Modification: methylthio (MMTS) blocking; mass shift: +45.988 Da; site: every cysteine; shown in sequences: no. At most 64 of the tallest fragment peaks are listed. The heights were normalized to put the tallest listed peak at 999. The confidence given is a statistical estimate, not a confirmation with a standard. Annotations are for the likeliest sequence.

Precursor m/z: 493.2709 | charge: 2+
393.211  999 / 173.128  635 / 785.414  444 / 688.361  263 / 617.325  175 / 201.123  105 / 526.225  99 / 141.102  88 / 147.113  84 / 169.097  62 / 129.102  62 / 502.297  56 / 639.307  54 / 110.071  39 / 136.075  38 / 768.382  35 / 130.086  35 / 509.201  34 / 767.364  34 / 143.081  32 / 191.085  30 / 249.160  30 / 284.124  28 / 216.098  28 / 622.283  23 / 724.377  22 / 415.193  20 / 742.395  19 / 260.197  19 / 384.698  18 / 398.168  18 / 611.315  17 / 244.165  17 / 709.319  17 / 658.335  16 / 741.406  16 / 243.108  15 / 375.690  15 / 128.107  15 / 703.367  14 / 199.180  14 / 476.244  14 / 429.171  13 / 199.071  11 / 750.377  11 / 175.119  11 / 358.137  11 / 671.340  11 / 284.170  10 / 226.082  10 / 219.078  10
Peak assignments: y1-H2O = 129.10 | y1-NH3 = 130.09 | internal PA-CO = 141.10 | y1 = 147.11 | internal PA = 169.10 | a2 = 173.13 | b2 = 201.12 | internal NQ = 243.11 | y2 = 260.20 | internal PAD = 284.12 | internal DNQ = 358.14 | y7-NH3²⁺ = 384.70 | y7²⁺ = 393.21 | internal PADN = 398.17 | internal ADNQ = 429.17 | y4 = 502.30 | internal PADNQ = 526.23 | y5 = 617.33 | internal PADNQI = 639.31 | y6-NH3 = 671.34 | y6 = 688.36 | b7-NH3 = 709.32 | y7-NH3 = 768.38 | y7 = 785.41
Ranking:
  SIPADNQIK: 0.99
Mods: none | Theoretical neutral mass: 984.5240 Da | Precursor error: +3.3 ppm | Intensity explained: 86% | Backbone bonds with an ion: 6 of 8 | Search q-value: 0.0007 | Organism: Rattus norvegicus | Neutral mass: 984.527 Da

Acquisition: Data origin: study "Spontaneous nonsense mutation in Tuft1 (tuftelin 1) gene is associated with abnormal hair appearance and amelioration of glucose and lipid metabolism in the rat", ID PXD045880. The material is from Rattus norvegicus. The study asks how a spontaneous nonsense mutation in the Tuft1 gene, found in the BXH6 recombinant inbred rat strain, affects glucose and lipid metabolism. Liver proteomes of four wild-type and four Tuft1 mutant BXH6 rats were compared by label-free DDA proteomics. Experimental condition: strain: BXH6 recombinant inbred; material: liver; genotype: Tuft1 nonsense mutant. Proteins were digested with trypsin. The spectra come from Orbitrap Exploris 480, and fragmentation was by HCD.